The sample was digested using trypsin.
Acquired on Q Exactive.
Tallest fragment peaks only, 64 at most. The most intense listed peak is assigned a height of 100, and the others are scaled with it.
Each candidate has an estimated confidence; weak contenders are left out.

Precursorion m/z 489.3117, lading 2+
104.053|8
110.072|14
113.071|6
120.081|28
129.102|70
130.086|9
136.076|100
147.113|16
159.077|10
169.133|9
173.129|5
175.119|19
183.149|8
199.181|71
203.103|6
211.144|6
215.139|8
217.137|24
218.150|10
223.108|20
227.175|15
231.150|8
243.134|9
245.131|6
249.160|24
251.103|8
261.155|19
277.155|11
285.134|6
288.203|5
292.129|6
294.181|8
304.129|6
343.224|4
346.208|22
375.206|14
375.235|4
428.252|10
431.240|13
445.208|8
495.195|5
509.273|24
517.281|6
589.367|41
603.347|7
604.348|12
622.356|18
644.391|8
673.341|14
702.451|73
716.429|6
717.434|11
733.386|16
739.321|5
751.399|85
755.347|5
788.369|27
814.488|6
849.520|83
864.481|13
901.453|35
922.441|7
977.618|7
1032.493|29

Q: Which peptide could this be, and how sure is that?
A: KFITLSLR
Reliability: firm, 99%

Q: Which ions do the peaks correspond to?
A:
| m/z | ion |
|---|---|
| 120.081 | imm(F) |
| 175.119 | y(1) |
| 288.203 | y(2) |
| 375.235 | y(3) |
| 589.367 | y(5) |
| 702.451 | y(6) |
| 849.520 | y(7) |
| 977.618 | parent |
Another precursor seems to contribute: LIELYGAAK (2+, m/z 489.29): y(1) 147.113, y(2) 218.150, b(2) 227.175, y(4) 346.208, y(5) 509.273, y(6) 622.356, y(7) 751.399, y(8) 864.481